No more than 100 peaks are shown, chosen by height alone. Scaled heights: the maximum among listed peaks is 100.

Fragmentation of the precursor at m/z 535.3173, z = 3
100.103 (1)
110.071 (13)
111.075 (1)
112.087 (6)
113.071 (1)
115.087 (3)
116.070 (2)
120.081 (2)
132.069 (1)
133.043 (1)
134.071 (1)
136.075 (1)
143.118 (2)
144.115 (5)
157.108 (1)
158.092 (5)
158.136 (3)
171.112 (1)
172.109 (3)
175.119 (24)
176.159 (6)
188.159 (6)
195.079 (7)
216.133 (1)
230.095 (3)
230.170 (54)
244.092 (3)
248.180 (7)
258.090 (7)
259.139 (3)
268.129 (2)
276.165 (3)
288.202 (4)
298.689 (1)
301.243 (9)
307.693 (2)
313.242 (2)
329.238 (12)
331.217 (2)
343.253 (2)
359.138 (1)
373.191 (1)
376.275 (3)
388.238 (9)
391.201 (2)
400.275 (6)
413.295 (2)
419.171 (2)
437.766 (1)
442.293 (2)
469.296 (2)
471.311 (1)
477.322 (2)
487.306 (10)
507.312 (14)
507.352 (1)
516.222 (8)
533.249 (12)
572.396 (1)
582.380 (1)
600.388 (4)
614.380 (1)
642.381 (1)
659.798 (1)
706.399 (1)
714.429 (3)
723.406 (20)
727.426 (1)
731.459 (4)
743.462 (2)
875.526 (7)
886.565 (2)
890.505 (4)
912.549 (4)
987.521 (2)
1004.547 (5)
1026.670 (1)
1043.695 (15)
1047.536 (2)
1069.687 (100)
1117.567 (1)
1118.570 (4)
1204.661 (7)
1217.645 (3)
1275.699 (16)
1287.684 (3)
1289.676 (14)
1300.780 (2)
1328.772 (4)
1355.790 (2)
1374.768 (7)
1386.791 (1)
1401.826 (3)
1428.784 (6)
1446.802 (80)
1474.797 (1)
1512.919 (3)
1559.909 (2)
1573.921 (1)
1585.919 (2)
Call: (tmt)-VASLNK(tmt)PC(cam)TR
Reliability: near certain, 99%
Mods: a TMT 6/10/11-plex tag on the N-terminus, a TMT 6/10/11-plex tag on K6 and carbamidomethylation on C8; Molecular formula: C63[13C]8H124N18[15N]2O19S; Calculated monoisotopic mass: 1602.9281 Da; Explained intensity: 32%; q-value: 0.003; Precursor neutral mass: 1602.930 Da; Termini: one end was not made by the enzyme
Assignments: immonium R-NH3 112.087, immonium C(cam) 133.043, y1-H2O 157.108, y1-NH3 158.092, y1 175.119, intact tag 230.170, y2-NH3 259.139, y2 276.165, a1 301.243, b1 329.238, int(PC(cam)T) 359.138, b2 400.275, y3-NH3 419.171, b3-H2O 469.296, b3 487.306, y4-NH3 516.222, y4 533.249, a4 572.396, b4-H2O 582.380, b4 600.388, b5 714.429, y5 890.505, y6-NH3 987.521, y6 1004.547, y8 1204.661, y9 1275.699, a8 1300.780, b8 1328.772

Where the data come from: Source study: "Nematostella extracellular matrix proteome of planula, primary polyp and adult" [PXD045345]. The sample was prepared from Nematostella vectensis. Sample details: material: decellularized mesoglea (extracellular matrix). The proteins were cleaved with trypsin. The data come from Q Exactive.